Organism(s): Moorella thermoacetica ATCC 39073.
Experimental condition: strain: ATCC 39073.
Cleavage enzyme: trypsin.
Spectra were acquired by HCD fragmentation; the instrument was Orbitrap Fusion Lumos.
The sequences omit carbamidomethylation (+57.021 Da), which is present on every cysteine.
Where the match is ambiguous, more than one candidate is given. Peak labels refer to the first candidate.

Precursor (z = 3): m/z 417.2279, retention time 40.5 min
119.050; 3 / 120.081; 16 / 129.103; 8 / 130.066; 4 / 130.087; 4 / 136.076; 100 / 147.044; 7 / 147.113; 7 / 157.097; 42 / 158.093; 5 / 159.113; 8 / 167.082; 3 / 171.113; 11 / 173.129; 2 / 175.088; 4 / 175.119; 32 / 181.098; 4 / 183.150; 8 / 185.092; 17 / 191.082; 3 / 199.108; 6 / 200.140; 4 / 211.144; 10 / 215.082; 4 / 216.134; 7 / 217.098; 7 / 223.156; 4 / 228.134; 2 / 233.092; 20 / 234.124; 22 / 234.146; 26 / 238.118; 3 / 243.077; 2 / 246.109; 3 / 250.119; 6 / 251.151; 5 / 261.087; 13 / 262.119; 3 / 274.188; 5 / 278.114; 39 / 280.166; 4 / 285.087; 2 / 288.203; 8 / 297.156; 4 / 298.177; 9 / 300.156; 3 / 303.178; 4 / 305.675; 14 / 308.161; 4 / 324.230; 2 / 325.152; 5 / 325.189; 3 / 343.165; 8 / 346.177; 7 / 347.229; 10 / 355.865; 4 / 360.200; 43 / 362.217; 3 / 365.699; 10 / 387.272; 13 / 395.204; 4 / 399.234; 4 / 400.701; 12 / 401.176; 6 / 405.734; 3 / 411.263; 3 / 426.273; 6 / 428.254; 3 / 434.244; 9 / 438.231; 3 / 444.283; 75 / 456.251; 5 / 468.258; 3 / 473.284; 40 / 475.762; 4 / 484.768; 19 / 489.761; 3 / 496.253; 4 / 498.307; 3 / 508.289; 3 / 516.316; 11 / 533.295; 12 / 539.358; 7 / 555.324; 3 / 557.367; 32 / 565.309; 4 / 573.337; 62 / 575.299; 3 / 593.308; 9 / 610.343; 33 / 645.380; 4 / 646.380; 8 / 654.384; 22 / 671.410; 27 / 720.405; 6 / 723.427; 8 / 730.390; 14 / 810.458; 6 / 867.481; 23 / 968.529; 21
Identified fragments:
y(1) +R	175.12
y(3) +GA	303.18
y(4) +G	360.20
y(5) +I	473.28
y(6) +H	610.34
y(6)++	305.68
y(7) +L	723.43
y(7)++	362.22
y(8) +S	810.46
y(8)++	405.73
y(9) +G	867.48
y(9)++	434.24
y(10) +T	968.53
y(10)++	484.77
y(11)++ +P	533.30
y(11)+++	355.87
b(2) +PS	185.09
y(1)-NH3	158.09
y(10)-H2O++	475.76
b(2)-H2O	167.08
a(2)	157.10
int. IGG	228.13
int. TGS	246.11
int. GSLH	395.20
int. PTGSLH	593.31
Peptide matches:
1) PSPTGSLHIGGAR (99%)
Modified residues: none
Elemental formula: C53H88N18O17
Monoisotopic mass: 1248.6575 Da
Bonds covered: 10 of 12
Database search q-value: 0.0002
Precursor neutral mass: 1248.662 Da
Specificity: one end was not made by the enzyme